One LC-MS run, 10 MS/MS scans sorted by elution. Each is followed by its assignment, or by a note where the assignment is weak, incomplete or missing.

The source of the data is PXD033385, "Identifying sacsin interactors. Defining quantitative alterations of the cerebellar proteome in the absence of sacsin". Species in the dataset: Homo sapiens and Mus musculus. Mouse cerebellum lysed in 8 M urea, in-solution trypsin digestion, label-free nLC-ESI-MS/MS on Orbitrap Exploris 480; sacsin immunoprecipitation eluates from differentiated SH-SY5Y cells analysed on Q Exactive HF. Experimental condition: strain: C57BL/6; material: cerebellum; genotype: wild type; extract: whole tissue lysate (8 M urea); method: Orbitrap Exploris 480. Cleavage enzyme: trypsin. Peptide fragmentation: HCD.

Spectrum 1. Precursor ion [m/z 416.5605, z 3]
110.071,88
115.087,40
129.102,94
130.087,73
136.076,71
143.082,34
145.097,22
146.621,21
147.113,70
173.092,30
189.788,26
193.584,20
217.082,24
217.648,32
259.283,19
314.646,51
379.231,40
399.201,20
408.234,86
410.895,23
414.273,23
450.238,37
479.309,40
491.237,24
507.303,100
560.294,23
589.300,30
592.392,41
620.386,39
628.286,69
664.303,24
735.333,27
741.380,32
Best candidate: RPPGVLHC[Carbamidomethyl]T[Dehydrated]TK (uncertain, 45%); RPPGVLHC[Carbamidomethyl]TT[Dehydrated]K (uncertain, 45%)
Observed mass: 1246.660 Da
Fragment ions, assuming the first: 507.303 [b5+], 129.102 [y1-H2O+], 110.071 [immonium H], 408.234 [b4+], 130.087 [y1-NH3+], 147.113 [y1+], 628.286 [y5+], 314.646 [y5++], 592.392 [a6+], 479.309 [a5+], 379.231 [b7++], 620.386 [b6+], 450.238 [b8-H2O++], 741.380 [y6+], 491.237 [y4+]

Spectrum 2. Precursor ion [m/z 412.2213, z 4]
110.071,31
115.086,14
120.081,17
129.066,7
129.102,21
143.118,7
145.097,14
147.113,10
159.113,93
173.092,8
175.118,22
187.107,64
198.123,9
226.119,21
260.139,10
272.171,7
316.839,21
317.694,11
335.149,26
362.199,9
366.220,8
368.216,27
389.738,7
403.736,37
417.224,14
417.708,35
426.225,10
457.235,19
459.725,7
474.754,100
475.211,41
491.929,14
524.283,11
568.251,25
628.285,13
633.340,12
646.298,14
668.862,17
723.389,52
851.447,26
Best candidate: ATHAVVRAPPES[Dehydrated]LC[Carbamidomethyl]R (uncertain, 50%); ATHAVVRAPPE[Dehydrated]SLC[Carbamidomethyl]R (uncertain, 40%)
Protein's organism: Mus musculus
Observed mass: 1644.856 Da
Fragment ions, assuming the first: 403.736 [b8++], 110.071 [immonium H], 368.216 [b7++], 335.149 [y2+], 175.118 [y1+], 668.862 [y12++], 646.298 [y5+], 491.929 [y13+++], 145.097 [a2+], 628.285 [y5-H2O+], 633.340 [y11++], 173.092 [b2+]

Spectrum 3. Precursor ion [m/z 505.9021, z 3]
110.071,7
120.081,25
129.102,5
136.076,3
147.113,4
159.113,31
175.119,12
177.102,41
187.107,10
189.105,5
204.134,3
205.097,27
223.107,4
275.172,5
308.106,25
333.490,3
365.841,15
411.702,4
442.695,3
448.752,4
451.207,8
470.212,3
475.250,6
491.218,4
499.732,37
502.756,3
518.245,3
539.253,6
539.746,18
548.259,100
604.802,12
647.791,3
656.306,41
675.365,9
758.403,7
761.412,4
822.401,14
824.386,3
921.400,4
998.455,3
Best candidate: FC[Carbamidomethyl]LPPHC[Carbamidomethyl]SRGER (probable, 90%)
Molecular formula: C63H98N22O18S2
Explained intensity: 53%
Observed mass: 1514.684 Da
Cleavage: one end was not made by the enzyme
Order not shown by the fragments: F1-C2, H6-E11
Fragment ions: 548.259 [y9++], 499.732 [y8++], 308.106 [b2+], 120.081 [immonium F], 539.746 [y9-NH3++], 365.841 [y9+++], 604.802 [y10++], 175.119 [y1+], 451.207 [y7++], 110.071 [immonium H], 539.253 [y9-H2O++], 491.218 [y8-NH3++], 442.695 [y7-NH3++], 518.245 [b4+], 998.455 [y8+]

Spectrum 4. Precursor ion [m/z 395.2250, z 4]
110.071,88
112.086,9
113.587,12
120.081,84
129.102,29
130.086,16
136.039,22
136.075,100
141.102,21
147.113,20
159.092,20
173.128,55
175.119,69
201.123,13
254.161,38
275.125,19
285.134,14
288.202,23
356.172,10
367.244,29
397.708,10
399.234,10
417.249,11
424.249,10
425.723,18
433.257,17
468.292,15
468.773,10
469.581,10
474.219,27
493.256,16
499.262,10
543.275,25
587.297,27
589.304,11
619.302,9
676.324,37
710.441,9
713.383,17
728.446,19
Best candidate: RPLTLFHAVPST[Dehydrated]EK (uncertain, 45%); RPLTLFHAVPS[Dehydrated]TEK (outside chance, 25%); RPLTLFHAVPSTE[Dehydrated]K (outside chance, 20%)
Protein's organism: Mus musculus
Observed mass: 1576.871 Da
Fragment ions, assuming the first: 110.071 [immonium H], 120.081 [immonium F], 175.119 [b3-H2O++], 254.161 [b2+], 129.102 [y1-H2O+], 367.244 [b3+], 543.275 [y5+], 147.113 [y1+], 728.446 [b6+], 425.723 [y8++], 433.257 [b7++], 713.383 [y7+], 130.086 [y1-NH3+], 468.292 [b4+], 285.134 [int FH], 424.249 [b7-H2O++], 468.773 [b8++], 356.172 [int FHA], 499.262 [y9++], 112.086 [immonium R-NH3]

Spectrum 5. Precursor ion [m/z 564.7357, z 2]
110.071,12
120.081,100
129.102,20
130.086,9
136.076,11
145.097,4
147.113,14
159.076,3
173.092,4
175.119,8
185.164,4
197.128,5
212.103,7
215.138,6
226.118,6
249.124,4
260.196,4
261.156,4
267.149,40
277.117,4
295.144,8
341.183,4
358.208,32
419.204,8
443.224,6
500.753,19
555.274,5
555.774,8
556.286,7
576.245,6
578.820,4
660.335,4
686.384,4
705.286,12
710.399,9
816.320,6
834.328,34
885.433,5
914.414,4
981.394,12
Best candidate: FFEECDPNK (secure, 99%)
Molecular formula: C50H69N11O17S
Explained intensity: 68%
Observed mass: 1127.457 Da
Order not shown by the fragments: C5-D6
Fragment ions: 120.081 [immonium F], 267.149 [a2+], 834.328 [y7+], 358.208 [y3+], 129.102 [y1-H2O+], 147.113 [y1+], 705.286 [y6+], 981.394 [y8+], 130.086 [y1-NH3+], 295.144 [b2+], 212.103 [int PN], 576.245 [y5+], 816.320 [y7-H2O+], 341.183 [y3-NH3+], 261.156 [y2+], 277.117 [int FE], 249.124 [int FE-CO]

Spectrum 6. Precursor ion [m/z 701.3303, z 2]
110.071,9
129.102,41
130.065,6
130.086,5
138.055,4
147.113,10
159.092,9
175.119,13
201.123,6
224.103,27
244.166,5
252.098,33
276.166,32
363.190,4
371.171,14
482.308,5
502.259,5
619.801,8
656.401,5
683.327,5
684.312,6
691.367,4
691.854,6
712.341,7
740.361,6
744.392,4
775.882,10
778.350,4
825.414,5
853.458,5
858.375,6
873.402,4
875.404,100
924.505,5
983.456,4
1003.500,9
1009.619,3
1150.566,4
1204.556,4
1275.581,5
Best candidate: N[Ammonia-loss]GPFKPNYYRY (uncertain, 40%)
Observed mass: 1400.646 Da
Fragment ions: 875.404 [y6+], 252.098 [b3+], 224.103 [a3+], 1003.500 [y7+], 858.375 [y6-NH3+], 1150.566 [y8+], 778.350 [y5+]

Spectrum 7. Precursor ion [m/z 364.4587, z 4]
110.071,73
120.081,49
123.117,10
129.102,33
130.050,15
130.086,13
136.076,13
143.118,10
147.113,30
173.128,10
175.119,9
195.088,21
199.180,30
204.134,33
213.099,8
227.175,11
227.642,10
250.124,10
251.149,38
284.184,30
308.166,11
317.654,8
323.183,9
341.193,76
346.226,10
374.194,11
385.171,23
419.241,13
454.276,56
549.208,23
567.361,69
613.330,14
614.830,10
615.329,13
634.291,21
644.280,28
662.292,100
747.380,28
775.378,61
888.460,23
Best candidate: ILDRCSSILLHGK (secure, 99%)
Molecular formula: C63H111N19O18S
Explained intensity: 64%
Observed mass: 1453.806 Da
Order not shown by the fragments: D3-S7
Fragment ions: 341.193 [y3+], 110.071 [immonium H], 567.361 [y5+], 775.378 [b7+], 454.276 [y4+], 251.149 [int LH], 129.102 [y1-H2O+], 204.134 [y2+], 199.180 [a2+], 147.113 [y1+], 284.184 [y5++], 747.380 [a7+], 888.460 [b8+], 195.088 [int HG], 419.241 [y8-NH3++], 130.086 [y1-NH3+], 615.329 [y11++ 13C], 227.175 [b2+], 614.830 [y11++], 227.642 [y4++], 323.183 [y3-H2O+]

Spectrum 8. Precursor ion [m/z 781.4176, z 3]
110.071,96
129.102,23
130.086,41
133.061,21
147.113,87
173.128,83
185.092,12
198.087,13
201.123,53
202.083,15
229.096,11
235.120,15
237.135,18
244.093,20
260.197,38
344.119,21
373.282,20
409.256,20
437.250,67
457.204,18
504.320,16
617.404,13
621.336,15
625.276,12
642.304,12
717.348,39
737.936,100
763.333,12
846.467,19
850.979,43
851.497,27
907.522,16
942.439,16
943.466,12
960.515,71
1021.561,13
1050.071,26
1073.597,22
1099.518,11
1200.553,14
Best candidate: DQGPMLPEPPKN[Deamidated]QSPVVLGPIK (uncertain, 60%); DQGPMLPEPPKNQ[Deamidated]SPVVLGPIK (outside chance, 20%)
Observed mass: 2341.231 Da
Fragment ions, assuming the first: 737.936 [y14++], 147.113 [y1+], 850.979 [y16++], 130.086 [y1-NH3+], 717.348 [b13++], 260.197 [y2+], 1050.071 [y20++], 129.102 [y1-H2O+], 244.093 [b2+], 907.522 [y17++], 1021.561 [y19++], 642.304 [b6+], 625.276 [b6-NH3+]

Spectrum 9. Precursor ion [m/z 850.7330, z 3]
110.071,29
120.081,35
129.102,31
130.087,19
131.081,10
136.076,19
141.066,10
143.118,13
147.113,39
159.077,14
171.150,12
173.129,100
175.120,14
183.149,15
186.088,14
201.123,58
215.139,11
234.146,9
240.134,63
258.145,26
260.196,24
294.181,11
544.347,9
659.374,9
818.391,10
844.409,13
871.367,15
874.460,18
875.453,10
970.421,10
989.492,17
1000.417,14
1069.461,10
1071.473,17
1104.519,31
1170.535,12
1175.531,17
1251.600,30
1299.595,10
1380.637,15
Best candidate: SIVNN[Deamidated]GHSFNVEFDDSQDNAVLK (uncertain, 60%); SIVN[Deamidated]NGHSFNVEFDDSQDNAVLK (outside chance, 15%); SIVNNGHSFN[Deamidated]VEFDDSQDNAVLK (outside chance, 10%)
Observed mass: 2549.177 Da
Fragment ions, assuming the first: 173.129 [a2+], 201.123 [b2+], 147.113 [y1+], 120.081 [immonium F], 1104.519 [y10+], 129.102 [y1-H2O+], 1251.600 [y11+], 110.071 [immonium H], 260.196 [y2+], 130.087 [y1-NH3+], 874.460 [y8+], 1071.473 [b10+], 989.492 [y9+], 1175.531 [y21++], 1380.637 [y12+], 186.088 [int NA], 1299.595 [b12+], 659.374 [y6+], 544.347 [y5+]

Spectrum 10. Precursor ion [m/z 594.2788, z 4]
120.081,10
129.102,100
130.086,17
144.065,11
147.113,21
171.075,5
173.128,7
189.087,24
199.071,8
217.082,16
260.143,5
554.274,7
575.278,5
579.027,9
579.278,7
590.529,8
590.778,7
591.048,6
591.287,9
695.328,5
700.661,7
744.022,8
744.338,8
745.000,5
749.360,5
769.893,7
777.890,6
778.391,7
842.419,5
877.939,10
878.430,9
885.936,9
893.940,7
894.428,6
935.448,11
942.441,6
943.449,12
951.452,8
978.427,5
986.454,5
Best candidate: RFSDRSLC[Carbamidomethyl]SASAGSDDQSLWK as its M+1 isotope (outside chance, 25%); KM[Oxidation]VEEVFSNAIDC[Carbamidomethyl]LSDEDKK as its M+1 isotope (outside chance, 20%)
Observed mass: 2373.086 Da (M+1 peak)
Fragment ions, assuming the first: 129.102 [y1-H2O+], 147.113 [y1+], 130.086 [y1-NH3+], 120.081 [immonium F], 590.778 [b10++], 749.360 [b6+]